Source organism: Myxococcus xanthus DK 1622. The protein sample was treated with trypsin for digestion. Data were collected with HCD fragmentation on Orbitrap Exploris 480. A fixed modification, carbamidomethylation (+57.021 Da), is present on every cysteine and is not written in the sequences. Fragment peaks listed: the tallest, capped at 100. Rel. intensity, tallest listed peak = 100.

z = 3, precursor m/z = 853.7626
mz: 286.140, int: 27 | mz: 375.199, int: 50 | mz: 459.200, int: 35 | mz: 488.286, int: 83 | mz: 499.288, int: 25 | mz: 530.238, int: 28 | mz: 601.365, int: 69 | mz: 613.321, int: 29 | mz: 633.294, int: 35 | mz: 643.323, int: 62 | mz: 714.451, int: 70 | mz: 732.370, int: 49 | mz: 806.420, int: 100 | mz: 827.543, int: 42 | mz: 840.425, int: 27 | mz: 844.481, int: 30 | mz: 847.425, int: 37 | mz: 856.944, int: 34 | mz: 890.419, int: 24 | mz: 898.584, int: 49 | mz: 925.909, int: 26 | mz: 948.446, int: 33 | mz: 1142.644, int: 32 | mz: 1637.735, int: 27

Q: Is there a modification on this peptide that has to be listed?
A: Negative.

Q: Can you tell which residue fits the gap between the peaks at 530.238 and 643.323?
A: The distance between the peaks is 113.085, which fits the residue mass of leucine or isoleucine (L/I), 113.084.

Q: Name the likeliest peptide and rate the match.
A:
  AGCAVALGFTPEGGEDEALLILAER | 99%

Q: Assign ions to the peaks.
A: y3 at 375.199; b5 at 459.200; y4 at 488.286; b6 at 530.238; y5 at 601.365; b7 at 643.323; y6 at 714.451; y15^2 at 806.420; y7 at 827.543; b9 at 847.425; y16^2 at 856.944; y8 at 898.584; b10 at 948.446; y10 at 1142.644

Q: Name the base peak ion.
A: What appears at m/z 806.420 is y15^2, namely the last 15 residues (PEGGEDEALLILAER), charge 2+.